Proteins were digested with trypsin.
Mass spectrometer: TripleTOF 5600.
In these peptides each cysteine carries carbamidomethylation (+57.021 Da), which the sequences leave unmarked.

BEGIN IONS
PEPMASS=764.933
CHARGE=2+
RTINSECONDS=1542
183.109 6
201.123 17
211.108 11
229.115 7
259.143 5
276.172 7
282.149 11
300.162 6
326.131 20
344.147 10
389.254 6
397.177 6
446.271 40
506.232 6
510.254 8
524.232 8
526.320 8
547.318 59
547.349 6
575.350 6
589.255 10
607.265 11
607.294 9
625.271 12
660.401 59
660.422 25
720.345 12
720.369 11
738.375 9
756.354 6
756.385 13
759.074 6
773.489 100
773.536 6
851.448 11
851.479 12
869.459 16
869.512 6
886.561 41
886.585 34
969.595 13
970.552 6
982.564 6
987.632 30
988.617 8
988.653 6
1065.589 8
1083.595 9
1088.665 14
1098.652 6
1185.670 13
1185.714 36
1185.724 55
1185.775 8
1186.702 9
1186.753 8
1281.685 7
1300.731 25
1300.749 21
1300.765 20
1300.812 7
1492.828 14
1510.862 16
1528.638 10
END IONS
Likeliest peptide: EVDPTTLLLTGLTR, confident
Mods: none; Chemical formula: C67H117N17O23; Matched intensity: 60%; Precursor neutral mass: 1527.851 Da; Residues whose order the peaks leave open: E1-V2, T13-R14
Ion assignments:
| m/z | ion |
|---|---|
| 276.172 | y2 |
| 389.254 | y3 |
| 446.271 | y4 |
| 547.318 | y5 |
| 660.401 | y6 |
| 773.489 | y7 |
| 886.561 | y8 |
| 987.632 | y9 |
| 1088.665 | y10 |
| 1185.724 | y11 |
| 1300.749 | y12 |
| 229.115 | b2 |
| 344.147 | b3 |
| 756.385 | b7 |
| 869.459 | b8 |
| 982.564 | b9 |
| 1083.595 | b10 |
| 259.143 | y2-NH3 |
| 969.595 | y9-H2O |
| 211.108 | b2-H2O |
| 326.131 | b3-H2O |
| 524.232 | b5-H2O |
| 625.271 | b6-H2O |
| 738.375 | b7-H2O |
| 851.448 | b8-H2O |
| 1065.589 | b10-H2O |
| 201.123 | a2 |